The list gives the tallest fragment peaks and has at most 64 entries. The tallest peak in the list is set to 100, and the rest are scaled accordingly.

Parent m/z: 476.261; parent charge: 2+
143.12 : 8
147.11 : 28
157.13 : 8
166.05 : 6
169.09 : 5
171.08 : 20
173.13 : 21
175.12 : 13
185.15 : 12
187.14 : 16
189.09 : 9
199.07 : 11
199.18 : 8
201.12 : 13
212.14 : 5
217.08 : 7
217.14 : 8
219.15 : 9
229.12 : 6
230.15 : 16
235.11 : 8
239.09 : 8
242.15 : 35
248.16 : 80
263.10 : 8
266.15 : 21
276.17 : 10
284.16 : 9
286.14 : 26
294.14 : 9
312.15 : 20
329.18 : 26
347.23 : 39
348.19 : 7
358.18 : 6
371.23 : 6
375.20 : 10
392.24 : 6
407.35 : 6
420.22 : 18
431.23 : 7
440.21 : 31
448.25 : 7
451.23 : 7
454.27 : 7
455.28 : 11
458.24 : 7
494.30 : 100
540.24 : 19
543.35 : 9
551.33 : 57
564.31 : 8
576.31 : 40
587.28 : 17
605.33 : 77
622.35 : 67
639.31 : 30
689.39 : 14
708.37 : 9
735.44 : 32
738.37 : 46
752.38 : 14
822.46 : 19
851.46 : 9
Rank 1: ESLQFVTK
Match probability: 99%
Mods: none | Calculated mass: 950.5073 Da | Observed mass: 950.507 Da | Residues whose order the peaks leave open: none
Peaks accounted for:
143.12 : 8 = unknown
147.11 : 28 = y1
157.13 : 8 = unknown
166.05 : 6 = unknown
169.09 : 5 = unknown
171.08 : 20 = unknown
173.13 : 21 = int(SL-CO)
175.12 : 13 = unknown
185.15 : 12 = unknown
187.14 : 16 = unknown
189.09 : 9 = a2
199.07 : 11 = b2-H2O
199.18 : 8 = unknown
201.12 : 13 = int(SL)
212.14 : 5 = unknown
217.08 : 7 = b2
217.14 : 8 = unknown
219.15 : 9 = unknown
229.12 : 6 = unknown
230.15 : 16 = y2-H2O
235.11 : 8 = unknown
239.09 : 8 = unknown
242.15 : 35 = int(LQ)
248.16 : 80 = y2
263.10 : 8 = unknown
266.15 : 21 = unknown
276.17 : 10 = unknown
284.16 : 9 = unknown
286.14 : 26 = unknown
294.14 : 9 = unknown
312.15 : 20 = b3-H2O
329.18 : 26 = int(SLQ)
347.23 : 39 = y3
348.19 : 7 = int(FVT)
358.18 : 6 = unknown
371.23 : 6 = unknown
375.20 : 10 = int(QFV)
392.24 : 6 = unknown
407.35 : 6 = unknown
420.22 : 18 = unknown
431.23 : 7 = unknown
440.21 : 31 = b4-H2O
448.25 : 7 = unknown
451.23 : 7 = unknown
454.27 : 7 = unknown
455.28 : 11 = unknown
458.24 : 7 = unknown
494.30 : 100 = y4
540.24 : 19 = unknown
543.35 : 9 = unknown
551.33 : 57 = unknown
564.31 : 8 = unknown
576.31 : 40 = unknown
587.28 : 17 = b5-H2O
605.33 : 77 = y5-NH3
622.35 : 67 = y5
639.31 : 30 = unknown
689.39 : 14 = unknown
708.37 : 9 = unknown
735.44 : 32 = y6
738.37 : 46 = unknown
752.38 : 14 = unknown
822.46 : 19 = y7
851.46 : 9 = unknown
Likely interfering peptide: STVHDVVLVGGSTR [z=3] - y1 175.12, y2 276.17, y4 420.22, b5 540.24, y6 576.31, b6 639.31, y7 689.39, b7 738.37, b8 851.46

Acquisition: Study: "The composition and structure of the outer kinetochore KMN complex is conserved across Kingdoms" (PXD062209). Material from Arabidopsis thaliana was analysed. The sample: material: cell suspension culture; extract: GSrhino affinity purification, on-bead digest. The digesting enzyme was trypsin. For these measurements the instrument was Q Exactive.